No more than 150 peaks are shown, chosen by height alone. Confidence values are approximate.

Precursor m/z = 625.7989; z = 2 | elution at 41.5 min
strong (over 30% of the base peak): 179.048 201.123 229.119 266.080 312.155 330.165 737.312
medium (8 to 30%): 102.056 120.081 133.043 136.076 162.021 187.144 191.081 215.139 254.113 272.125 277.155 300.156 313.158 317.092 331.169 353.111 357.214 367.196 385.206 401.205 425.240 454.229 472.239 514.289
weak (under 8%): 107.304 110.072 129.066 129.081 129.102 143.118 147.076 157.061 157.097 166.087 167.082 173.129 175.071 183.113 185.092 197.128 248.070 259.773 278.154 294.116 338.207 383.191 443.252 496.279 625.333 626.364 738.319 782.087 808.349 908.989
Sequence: DLTLAPSSLSSC(+57.02), 0.99
Modified residues: carbamidomethylation on C12
Calculated monoisotopic mass: 1249.5860 Da
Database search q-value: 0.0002
Observed mass: 1249.583 Da
Residues whose order the peaks leave open: D1-L2, P6-L9
Peak assignments:
* 133.043 = imm C(cam)
* 147.076 = int SS-CO
* 157.061 = int SS-H2O
* 157.097 = int PS-CO
* 167.082 = int PS-H2O
* 175.071 = int SS
* 179.048 = y1
* 185.092 = int PS
* 187.144 = int LT-CO
* 197.128 = int LT-H2O
* 201.123 = a2
* 215.139 = int LT
* 229.119 = b2
* 248.070 = y2-H2O
* 254.113 = int PSS-H2O
* 266.080 = y2
* 272.125 = int PSS
* 312.155 = b3-H2O
* 313.158 = b3-H2O iso1
* 330.165 = b3
* 331.169 = b3 iso1
* 353.111 = y3
* 385.206 = int PSSL
* 425.240 = b4-H2O
* 443.252 = b4
* 472.239 = int PSSLS
* 496.279 = b5-H2O
* 514.289 = b5
* 737.312 = y7
* 738.319 = y7 iso1
* 808.349 = y8

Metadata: Proteins were cut into peptides with trypsin. Data were collected with HCD fragmentation on Q Exactive HF.